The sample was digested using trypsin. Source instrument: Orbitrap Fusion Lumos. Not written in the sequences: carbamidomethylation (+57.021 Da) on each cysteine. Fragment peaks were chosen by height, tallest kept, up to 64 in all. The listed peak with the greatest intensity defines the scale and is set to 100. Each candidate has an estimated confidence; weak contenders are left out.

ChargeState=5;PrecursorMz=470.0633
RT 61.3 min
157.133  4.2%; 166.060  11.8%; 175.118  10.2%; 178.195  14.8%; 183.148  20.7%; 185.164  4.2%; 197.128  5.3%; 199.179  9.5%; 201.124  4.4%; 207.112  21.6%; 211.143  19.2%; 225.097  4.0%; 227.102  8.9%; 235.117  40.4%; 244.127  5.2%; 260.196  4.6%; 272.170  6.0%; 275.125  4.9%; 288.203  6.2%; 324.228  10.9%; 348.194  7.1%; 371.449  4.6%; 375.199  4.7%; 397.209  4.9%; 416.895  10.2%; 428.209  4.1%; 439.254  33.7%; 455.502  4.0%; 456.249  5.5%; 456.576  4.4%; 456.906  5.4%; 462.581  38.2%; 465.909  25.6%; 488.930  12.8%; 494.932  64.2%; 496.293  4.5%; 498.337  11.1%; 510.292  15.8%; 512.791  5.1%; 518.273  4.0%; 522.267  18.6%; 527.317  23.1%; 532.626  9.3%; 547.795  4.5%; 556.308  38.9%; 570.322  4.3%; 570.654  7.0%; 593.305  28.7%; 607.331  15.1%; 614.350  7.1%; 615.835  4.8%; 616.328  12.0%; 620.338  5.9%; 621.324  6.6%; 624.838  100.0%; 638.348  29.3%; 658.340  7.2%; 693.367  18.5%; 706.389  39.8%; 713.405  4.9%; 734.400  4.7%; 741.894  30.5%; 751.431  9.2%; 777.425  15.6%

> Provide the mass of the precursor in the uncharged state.
(m/z − 1.00728) × 5 = 2345.280 Da.

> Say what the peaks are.
175.118  y1
183.148  a2
201.124  internal-SL
211.143  b2
225.097  internal-HS
235.117  internal-PH
272.170  y2
275.125  internal-HH
324.228  b3
348.194  y5-NH3^2
416.895  y10^3
439.254  b4
456.249  y7^2
462.581  y11^3
494.932  y12^3
510.292  b5
512.791  y8^2
532.626  y13^3
547.795  y9-NH3^2
556.308  y9^2
570.322  y14^3
570.654  y14^3 13C
615.835  y10-H2O^2
616.328  y10-NH3^2
620.338  b6-H2O
621.324  b6-NH3
624.838  y10^2
638.348  b6
693.367  y11^2
734.400  b7-NH3
741.894  y12^2
751.431  b7

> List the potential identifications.
PLLDAQLLPHHSLQAHFRPR (99%)

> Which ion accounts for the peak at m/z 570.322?
m/z 570.322 represents y14^3, namely the last 14 residues (LLPHHSLQAHFRPR), charge 3+.

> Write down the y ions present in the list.
y1, y2, y7, y8, y9, y10, y11, y12, y13 and y14.